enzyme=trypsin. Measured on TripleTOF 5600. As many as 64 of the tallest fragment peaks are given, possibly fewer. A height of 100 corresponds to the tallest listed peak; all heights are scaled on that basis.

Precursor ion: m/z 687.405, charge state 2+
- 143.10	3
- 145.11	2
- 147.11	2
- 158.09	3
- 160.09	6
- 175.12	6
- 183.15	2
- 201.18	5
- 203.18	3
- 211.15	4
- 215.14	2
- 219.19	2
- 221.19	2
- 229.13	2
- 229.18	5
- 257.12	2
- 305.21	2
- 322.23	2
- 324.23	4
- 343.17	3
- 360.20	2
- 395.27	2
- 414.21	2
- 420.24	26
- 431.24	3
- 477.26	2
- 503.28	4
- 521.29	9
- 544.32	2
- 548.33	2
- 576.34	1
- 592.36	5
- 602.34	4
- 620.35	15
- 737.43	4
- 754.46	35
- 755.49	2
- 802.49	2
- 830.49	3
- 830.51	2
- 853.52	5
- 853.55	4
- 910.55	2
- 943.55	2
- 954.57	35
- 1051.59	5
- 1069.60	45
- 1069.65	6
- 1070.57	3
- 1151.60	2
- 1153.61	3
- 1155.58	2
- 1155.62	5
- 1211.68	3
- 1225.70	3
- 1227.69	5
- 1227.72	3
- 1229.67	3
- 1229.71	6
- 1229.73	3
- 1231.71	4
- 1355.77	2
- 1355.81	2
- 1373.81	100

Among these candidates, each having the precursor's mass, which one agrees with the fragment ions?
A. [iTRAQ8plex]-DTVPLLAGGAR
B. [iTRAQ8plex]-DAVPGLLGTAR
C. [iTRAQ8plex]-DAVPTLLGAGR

The answer is A.

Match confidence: very strong, 99%
What each peak is: 175.12 -> y1 +R | 360.20 -> y4 +GGA | 431.24 -> y5 +A | 544.32 -> y6 +L | 754.46 -> y8 +PL | 853.52 -> y9 +V | 954.57 -> y10 +T | 420.24 -> b1 +[iTRAQ8plex]-D | 521.29 -> b2 +T | 620.35 -> b3 +V | 830.49 -> b5 +PL | 158.09 -> y1-17 | 229.13 -> y2-17 | 343.17 -> y4-17 | 414.21 -> y5-17 | 737.43 -> y8-17 | 503.28 -> b2-18 | 602.34 -> b3-18 | 592.36 -> a3 | 802.49 -> a5 | 1373.81 -> prec | 257.12 -> int. AGGA | 324.23 -> int. PLL | 395.27 -> int. PLLA | 305.21 -> cleaved tag